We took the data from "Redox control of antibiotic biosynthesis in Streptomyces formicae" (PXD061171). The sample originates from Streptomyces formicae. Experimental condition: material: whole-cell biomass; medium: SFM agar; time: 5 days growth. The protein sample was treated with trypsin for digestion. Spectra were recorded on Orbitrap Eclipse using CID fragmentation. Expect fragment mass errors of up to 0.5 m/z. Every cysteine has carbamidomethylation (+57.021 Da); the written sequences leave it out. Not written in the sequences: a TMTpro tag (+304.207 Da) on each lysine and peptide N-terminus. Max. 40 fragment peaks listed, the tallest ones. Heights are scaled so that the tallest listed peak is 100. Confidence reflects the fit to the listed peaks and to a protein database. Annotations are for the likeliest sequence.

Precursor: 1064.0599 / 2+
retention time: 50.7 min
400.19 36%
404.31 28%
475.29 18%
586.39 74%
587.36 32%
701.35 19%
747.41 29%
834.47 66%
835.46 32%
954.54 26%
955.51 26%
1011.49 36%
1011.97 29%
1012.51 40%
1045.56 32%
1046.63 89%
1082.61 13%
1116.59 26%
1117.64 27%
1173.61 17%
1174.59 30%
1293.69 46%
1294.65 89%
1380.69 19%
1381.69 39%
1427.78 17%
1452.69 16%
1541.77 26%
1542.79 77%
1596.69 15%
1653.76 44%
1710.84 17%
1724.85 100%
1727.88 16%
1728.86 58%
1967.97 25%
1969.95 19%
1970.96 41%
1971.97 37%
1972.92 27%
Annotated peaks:
mz,ion
400.19,y4
586.39,y6
701.35,y7
954.54,y10
1011.49,y11
1082.61,y12
1293.69,y14
1380.69,y15
404.31,b1
475.29,b2
747.41,b6
834.47,b7
1045.56,b9
1116.59,b10
1173.61,b11
1541.77,b15
1727.88,b17
1710.84,b17-NH3
587.36,y6 isotope
835.46,b7 isotope
Proposed sequence: VAGGSASPNAGPGVDSVPAGR
Estimated probability: 0.99
Not ruled out: none in contention
Modified residues: only the fixed ones; Elemental formula: C83[13C]7H148N26[15N]2O31; Monoisotopic mass: 2126.1041 Da; Error: +0.5 ppm; Intensity explained: 42%; Backbone bonds with an ion: 10 of 20; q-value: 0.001; Source protein: Putative DeoR-family transcriptional regulator (KY5_5053, A0A291QED3); Taxon: Streptomyces formicae